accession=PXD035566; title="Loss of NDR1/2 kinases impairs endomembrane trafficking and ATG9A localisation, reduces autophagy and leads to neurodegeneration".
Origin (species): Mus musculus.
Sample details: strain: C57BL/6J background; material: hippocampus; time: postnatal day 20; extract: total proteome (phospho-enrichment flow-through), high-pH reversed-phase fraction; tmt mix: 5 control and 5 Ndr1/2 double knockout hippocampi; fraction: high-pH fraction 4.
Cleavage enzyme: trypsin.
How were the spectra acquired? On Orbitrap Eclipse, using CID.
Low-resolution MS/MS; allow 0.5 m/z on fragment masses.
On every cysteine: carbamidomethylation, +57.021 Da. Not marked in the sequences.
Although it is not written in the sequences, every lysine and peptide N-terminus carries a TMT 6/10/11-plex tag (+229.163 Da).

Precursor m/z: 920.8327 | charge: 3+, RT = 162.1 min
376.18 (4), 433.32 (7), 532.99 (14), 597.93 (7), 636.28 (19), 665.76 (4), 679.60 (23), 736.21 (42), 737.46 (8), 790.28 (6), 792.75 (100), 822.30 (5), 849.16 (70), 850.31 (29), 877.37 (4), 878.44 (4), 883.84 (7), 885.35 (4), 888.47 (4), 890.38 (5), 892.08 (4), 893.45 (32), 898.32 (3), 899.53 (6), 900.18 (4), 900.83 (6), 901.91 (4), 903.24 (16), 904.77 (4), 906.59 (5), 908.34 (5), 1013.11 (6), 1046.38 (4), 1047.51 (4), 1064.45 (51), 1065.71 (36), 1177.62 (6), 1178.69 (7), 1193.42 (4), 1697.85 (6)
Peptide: EHLIDELDYILLPTEGW[Trp->Kynurenin]NK (prob. 0.85)
Modifications: oxidation to kynurenine on W17 | Molecular formula: C121[13C]8H200N26[15N]2O38 | Calculated monoisotopic mass: 2759.4787 Da | Share of listed intensity explained: 56% | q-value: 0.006 | Protein match: Ubiquitin carboxyl-terminal hydrolase 15 (Usp15, Q8R5H1) | Species: Mus musculus
Marked peaks:
376.18 4 y1
433.32 7 ?
532.99 14 y7²⁺
597.93 7 b8²⁺
636.28 19 ?
665.76 4 ?
679.60 23 b9²⁺
736.21 42 b10²⁺
737.46 8 ?
790.28 6 ?
792.75 100 b11²⁺
822.30 5 ?
849.16 70 b12²⁺
850.31 29 ?
877.37 4 ?
878.44 4 ?
883.84 7 ?
885.35 4 ?
888.47 4 b13-H2O²⁺
890.38 5 ?
892.08 4 ?
893.45 32 ?
898.32 3 y13²⁺
899.53 6 ?
900.18 4 ?
900.83 6 ?
901.91 4 ?
903.24 16 ?
904.77 4 ?
906.59 5 ?
908.34 5 ?
1013.11 6 ?
1046.38 4 ?
1047.51 4 ?
1064.45 51 y7
1065.71 36 ?
1177.62 6 y8
1178.69 7 ?
1193.42 4 ?
1697.85 6 ?